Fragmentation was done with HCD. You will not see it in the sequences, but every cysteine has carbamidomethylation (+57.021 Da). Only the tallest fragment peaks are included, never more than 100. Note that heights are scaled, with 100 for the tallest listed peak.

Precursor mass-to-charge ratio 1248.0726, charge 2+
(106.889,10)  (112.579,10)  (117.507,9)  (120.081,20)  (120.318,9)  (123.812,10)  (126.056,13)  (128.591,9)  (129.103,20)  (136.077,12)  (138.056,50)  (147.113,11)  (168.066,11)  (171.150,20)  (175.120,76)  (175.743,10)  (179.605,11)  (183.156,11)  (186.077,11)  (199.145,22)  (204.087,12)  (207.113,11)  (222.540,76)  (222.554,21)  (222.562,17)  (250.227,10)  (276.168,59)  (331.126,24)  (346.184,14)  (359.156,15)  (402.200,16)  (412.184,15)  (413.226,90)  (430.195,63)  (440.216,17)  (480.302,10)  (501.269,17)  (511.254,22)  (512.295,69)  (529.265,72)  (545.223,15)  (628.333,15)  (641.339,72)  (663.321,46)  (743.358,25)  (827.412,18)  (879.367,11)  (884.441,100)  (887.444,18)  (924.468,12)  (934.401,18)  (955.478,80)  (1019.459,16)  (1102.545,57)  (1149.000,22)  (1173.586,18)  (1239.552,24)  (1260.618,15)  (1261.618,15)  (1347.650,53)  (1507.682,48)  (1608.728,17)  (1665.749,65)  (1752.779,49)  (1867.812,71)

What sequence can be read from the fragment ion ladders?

Precursor (2+) at m/z 1248.0726: neutral mass 2494.131 Da.

We read the y series from the C-terminus, starting from water plus a proton (19.018):
y1 175.120: +156.102 = R
y2 276.168: +101.048 = T
y3 413.226: +137.058 = H
y4 512.295: +99.069 = V
y5 641.339: +129.044 = E
y6 827.412: +186.073 = W
y7 884.441: +57.029 = G
y8 955.478: +71.037 = A
y9 1102.545: +147.067 = F
y10 1173.586: +71.041 = A
y11 1260.618: +87.032 = S
y12 1347.650: +87.032 = S
y13 1507.682: +160.032 = C(+57.02)
y14 1608.728: +101.046 = T
y15 1665.749: +57.021 = G
y16 1752.779: +87.030 = S
y17 1867.812: +115.033 = D
The last y ion falls 627.33 short of MH+, which corresponds to a gap (residues unknown)

Series: b; read from: N-terminus; start: a proton (1.007):
b2 199.145: +198.138 = tentatively V + V
b? 529.265: +330.120 = a gap (residues unknown)
b? 628.333: +99.068 = V
b? 743.358: +115.025 = D

Together the steps give <198.138><330.120>VDSGTCSSAFAGWEVHTR, with each open stretch written as its mass.

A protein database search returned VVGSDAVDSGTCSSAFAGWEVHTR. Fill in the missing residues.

- VV: calculated 198.137, observed 198.138
- GSDA: calculated 330.118, observed 330.120
Whole peptide: calculated 2494.118 Da, measured 2494.131.

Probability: 99%
Annotation:
- 175.120: y(1)
- 276.168: y(2)
- 413.226: y(3)
- 512.295: y(4)
- 641.339: y(5)
- 827.412: y(6)
- 884.441: y(7)
- 955.478: y(8)
- 1102.545: y(9)
- 1173.586: y(10)
- 1260.618: y(11)
- 1347.650: y(12)
- 1507.682: y(13)
- 1608.728: y(14)
- 1665.749: y(15)
- 1752.779: y(16)
- 1867.812: y(17)
- 934.401: y(17)^2
- 1019.459: y(19)^2
- 1149.000: y(22)^2
- 199.145: b(2)
- 529.265: b(6)
- 628.333: b(7)
- 743.358: b(8)
- 440.216: b(5)-H2O
- 511.254: b(6)-H2O
- 171.150: a(2)
- 501.269: a(6)
- 1239.552: parent-NH3^2
- 331.126: GSDA internal
- 359.156: VGSD internal
- 120.081: imm. F
- 1261.618: y(11) 13C